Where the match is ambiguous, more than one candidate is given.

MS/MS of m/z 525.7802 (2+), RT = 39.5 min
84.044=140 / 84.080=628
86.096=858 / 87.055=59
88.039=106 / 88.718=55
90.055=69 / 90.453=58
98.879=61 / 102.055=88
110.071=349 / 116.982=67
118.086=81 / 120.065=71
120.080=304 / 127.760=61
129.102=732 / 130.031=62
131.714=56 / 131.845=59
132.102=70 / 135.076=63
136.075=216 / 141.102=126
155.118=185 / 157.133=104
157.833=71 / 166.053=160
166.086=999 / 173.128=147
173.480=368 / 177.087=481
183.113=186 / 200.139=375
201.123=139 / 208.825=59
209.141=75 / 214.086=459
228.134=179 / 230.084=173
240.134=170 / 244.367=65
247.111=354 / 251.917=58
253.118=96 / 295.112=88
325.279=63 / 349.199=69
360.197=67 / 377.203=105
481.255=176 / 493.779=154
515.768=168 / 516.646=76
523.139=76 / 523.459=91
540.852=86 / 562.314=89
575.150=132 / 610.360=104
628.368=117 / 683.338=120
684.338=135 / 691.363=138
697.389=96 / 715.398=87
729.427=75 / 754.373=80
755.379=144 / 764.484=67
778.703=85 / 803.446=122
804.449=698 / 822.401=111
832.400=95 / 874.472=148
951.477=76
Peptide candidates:
1. VM[Oxidation]LEKGSLSA - 99%
Monoisotopic mass: 1049.5427 Da
Mass error: +3.0 ppm
Share of listed intensity explained: 35%
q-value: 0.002
From protein: Glutathione S-transferase kappa 1 (GSTK1, Q9Y2Q3)
Species: Homo sapiens
Ion assignments: imm(E-H2O) (84.044) | imm(K-NH3) (84.080) | imm(L/I) (86.096) | y1 (90.055) | imm(E) (102.055) | y2 (177.087) | b2-CH4SO (183.113) | b2 (247.111) | b3 (360.197) | y4 (377.203) | b9(2+) (481.255) | precursor-CH4SO(2+) (493.779) | y6 (562.314) | b6-CH4SO (610.360) | y7 (691.363) | b7-CH4SO (697.389) | y8 (804.449) | b8 (874.472) | y9 (951.477)

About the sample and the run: The sample originates from Homo sapiens. The sample: run type: fraction series; strain: SK-N-MC expressing HLA-A*02:01; material: cells; health: Ewing sarcoma; treatment: interferon gamma; dose: 100 IU/mL; time: 24 h; extract: HLA class I peptides (bb7.2 immunoprecipitation); fraction: 5. There was no protease digestion in this experiment. Setup: Orbitrap Fusion, HCD.